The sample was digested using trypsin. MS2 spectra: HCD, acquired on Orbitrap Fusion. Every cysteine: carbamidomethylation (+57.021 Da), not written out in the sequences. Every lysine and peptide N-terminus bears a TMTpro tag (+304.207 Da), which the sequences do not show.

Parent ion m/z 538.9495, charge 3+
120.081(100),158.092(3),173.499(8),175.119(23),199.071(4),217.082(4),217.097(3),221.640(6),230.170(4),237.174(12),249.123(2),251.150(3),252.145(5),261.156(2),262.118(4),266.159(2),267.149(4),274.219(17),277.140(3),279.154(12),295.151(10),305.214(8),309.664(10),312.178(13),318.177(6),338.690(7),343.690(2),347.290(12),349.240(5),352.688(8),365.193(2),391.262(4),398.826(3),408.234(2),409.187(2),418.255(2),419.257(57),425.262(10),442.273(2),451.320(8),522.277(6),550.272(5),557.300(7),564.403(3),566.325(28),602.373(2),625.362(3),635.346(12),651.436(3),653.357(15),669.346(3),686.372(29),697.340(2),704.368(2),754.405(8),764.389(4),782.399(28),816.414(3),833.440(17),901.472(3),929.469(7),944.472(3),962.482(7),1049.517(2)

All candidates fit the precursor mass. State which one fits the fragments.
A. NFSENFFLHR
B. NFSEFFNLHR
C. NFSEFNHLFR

NFSEFFNLHR (B). Matched b and y ion counts: 10 for A, 13 for B and 11 for C.

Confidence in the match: 99%
Matched peaks: imm F = 120.08, y1-NH3 = 158.09, y1 = 175.12, int(SE-H2O) = 199.07, int(SE) = 217.08, int(LH) = 251.15, int(FN) = 262.12, y2-NH3 = 295.15, intact tag = 305.21, y2 = 312.18, y5 2+ = 343.69, int(NLH) = 365.19, a1 = 391.26, y3-NH3 = 408.23, int(FFN) = 409.19, b1 = 419.26, y3 = 425.26, y4-NH3 = 522.28, b2 = 566.33, a3 = 625.36, b3-H2O = 635.35, b3 = 653.36, y5-NH3 = 669.35, y5 = 686.37, a4 = 754.41, b4-H2O = 764.39, b4 = 782.40, y6-NH3 = 816.41, y6 = 833.44, a5 = 901.47, b5 = 929.47, y7-H2O = 944.47, y7 = 962.48, y8 = 1049.52